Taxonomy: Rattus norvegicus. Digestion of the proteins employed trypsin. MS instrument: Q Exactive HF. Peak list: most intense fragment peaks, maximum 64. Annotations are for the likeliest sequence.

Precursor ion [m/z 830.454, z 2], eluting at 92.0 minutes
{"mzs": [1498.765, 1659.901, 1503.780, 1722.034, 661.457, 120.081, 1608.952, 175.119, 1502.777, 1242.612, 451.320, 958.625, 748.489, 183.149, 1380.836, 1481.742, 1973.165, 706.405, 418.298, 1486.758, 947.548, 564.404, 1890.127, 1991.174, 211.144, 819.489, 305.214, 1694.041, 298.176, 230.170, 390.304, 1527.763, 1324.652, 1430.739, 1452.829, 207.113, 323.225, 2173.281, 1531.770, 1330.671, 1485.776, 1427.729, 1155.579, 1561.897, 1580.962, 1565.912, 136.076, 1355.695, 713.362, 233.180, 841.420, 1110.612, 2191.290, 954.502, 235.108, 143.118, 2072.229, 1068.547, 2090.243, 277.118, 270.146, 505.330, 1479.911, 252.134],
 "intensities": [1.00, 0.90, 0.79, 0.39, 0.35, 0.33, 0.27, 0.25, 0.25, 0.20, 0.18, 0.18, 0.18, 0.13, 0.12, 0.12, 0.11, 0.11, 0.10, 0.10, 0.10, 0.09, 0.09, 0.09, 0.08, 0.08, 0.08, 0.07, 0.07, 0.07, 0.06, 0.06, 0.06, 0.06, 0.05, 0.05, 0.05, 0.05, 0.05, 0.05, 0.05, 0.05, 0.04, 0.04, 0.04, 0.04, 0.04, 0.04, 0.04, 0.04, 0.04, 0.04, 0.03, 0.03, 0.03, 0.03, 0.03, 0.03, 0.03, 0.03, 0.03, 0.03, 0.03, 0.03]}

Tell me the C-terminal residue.
Arginine, i.e. R.

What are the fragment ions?
175.119	y_1 +R
713.362	y_5
841.420	y_6 +Q
954.502	y_7 +I
1068.547	y_8 +N
1155.579	y_9 +S
1242.612	y_10 +S
418.298	b_1 +[TMTpro]-I
505.330	b_2 +S
706.405	b_4 +SN
819.489	b_5 +I
947.548	b_6 +Q
1110.612	b_7 +Y
390.304	a_1
1659.901	parent
120.081	Imm-F
136.076	Imm-Y
305.214	whole tag

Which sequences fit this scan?
[TMTpro]-ISSNIQYFLDR
Match confidence: 99%
Other candidates: none

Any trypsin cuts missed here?
The peptide contains none.

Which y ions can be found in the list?
y1, y5, y6, y7, y8, y9 and y10.

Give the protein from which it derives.
Protein-serine/threonine kinase (Pdk3, A6IPZ9), residues 143 to 153.